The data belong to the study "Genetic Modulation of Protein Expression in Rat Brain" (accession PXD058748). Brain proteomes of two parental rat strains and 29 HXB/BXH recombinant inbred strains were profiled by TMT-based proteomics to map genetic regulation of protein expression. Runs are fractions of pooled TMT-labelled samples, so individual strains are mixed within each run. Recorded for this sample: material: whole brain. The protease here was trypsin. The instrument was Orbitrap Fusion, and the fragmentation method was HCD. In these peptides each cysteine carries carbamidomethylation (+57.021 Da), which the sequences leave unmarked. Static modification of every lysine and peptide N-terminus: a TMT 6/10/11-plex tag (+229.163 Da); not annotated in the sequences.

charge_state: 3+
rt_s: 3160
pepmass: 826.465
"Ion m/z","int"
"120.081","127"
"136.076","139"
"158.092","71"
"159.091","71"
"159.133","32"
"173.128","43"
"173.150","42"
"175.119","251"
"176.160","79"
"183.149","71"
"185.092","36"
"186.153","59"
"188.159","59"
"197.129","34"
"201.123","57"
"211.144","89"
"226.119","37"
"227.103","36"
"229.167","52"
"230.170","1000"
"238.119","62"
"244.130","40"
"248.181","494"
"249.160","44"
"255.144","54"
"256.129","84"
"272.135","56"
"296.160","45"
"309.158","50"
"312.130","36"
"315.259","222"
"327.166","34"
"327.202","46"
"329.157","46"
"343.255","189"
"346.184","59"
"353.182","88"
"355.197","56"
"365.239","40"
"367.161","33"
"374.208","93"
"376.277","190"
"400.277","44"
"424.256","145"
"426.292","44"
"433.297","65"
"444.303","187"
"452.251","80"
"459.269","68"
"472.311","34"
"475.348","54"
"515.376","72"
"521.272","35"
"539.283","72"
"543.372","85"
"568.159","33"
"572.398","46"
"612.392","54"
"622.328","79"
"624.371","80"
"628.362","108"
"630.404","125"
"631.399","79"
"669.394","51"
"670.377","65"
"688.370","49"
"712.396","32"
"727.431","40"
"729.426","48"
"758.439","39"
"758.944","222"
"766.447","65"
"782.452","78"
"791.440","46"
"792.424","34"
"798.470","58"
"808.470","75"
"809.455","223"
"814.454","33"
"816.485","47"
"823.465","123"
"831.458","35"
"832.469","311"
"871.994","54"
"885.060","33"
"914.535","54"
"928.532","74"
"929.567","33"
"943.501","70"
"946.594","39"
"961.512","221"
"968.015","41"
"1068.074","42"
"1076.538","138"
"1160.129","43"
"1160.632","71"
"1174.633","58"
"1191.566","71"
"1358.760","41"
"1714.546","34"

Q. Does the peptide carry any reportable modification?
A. No modification to report.

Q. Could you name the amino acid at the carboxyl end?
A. Arginine (R)

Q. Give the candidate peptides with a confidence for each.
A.
1) LTVSWLKDDEPLYIGNR | very strong

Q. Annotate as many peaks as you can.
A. 136.076 [imm(Y)], 158.092 [y1-NH3], 159.091 [imm(W)], 175.119 [y1], 230.170 [intact tag], 272.135 [y2-NH3], 315.259 [a1], 329.157 [y3-NH3], 343.255 [b1], 346.184 [y3], 374.208 [internal-PLY], 426.292 [b2-H2O], 444.303 [b2], 459.269 [y4], 515.376 [a3], 543.372 [b3], 612.392 [b4-H2O], 622.328 [y5], 630.404 [b4], 758.944 [b9++], 798.470 [b5-H2O], 814.454 [b10-H2O++], 816.485 [b5], 823.465 [b10++], 831.458 [y12++], 832.469 [y7], 871.994 [b11++], 928.532 [b12++], 929.567 [b6], 943.501 [y8-H2O], 961.512 [y8], 968.015 [y14++], 1068.074 [y16++], 1076.538 [y9], 1191.566 [y10]

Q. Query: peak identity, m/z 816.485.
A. The peak at m/z 816.485 belongs to b5, i.e. the first 5 residues (LTVSW), charge 1+.